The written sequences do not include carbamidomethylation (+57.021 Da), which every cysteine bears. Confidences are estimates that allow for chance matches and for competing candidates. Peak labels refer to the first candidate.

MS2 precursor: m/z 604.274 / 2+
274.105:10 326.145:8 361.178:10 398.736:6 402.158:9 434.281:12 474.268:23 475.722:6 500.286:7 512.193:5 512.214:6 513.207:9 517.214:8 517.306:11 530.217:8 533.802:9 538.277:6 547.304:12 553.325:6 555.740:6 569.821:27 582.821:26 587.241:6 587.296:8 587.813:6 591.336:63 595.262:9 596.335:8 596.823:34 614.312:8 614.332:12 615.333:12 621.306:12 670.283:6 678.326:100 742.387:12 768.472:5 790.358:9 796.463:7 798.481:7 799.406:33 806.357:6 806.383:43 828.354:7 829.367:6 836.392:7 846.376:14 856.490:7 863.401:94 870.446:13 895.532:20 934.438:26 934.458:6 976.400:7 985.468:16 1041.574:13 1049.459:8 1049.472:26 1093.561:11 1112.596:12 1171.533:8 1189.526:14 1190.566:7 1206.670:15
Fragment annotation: 361.178 [y3], 474.268 [y4], 621.306 [y5], 678.326 [y6], 806.383 [y7], 863.401 [y8], 934.438 [y9], 1049.472 [y10], 274.105 [b3], 402.158 [b5], 530.217 [b6], 587.241 [b7], 976.400 [b10], 742.387 [y7-CH4SO], 799.406 [y8-CH4SO], 846.376 [y8-NH3], 870.446 [y9-CH4SO], 985.468 [y10-CH4SO], 512.214 [b6-H2O], 595.262 [precursor-H2O^2]
Peptide: GTN(deam)AGQGM(ox)LEGR
Est. probability: 99%
Protein's organism: Chryseobacterium nematophagum
Observed mass: 1206.533 Da
Order taken from the database: G1-T2, G11-R12

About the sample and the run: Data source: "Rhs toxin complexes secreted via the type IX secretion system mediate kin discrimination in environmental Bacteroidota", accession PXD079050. The sample was taken from Chryseobacterium nematophagum. Sample conditions: material: culture supernatant (secreted proteins); genotype: wild type; time: overnight culture; extract: TCA precipitation. Enzymatic digestion was performed using trypsin. The instrument in this experiment was timsTOF HT.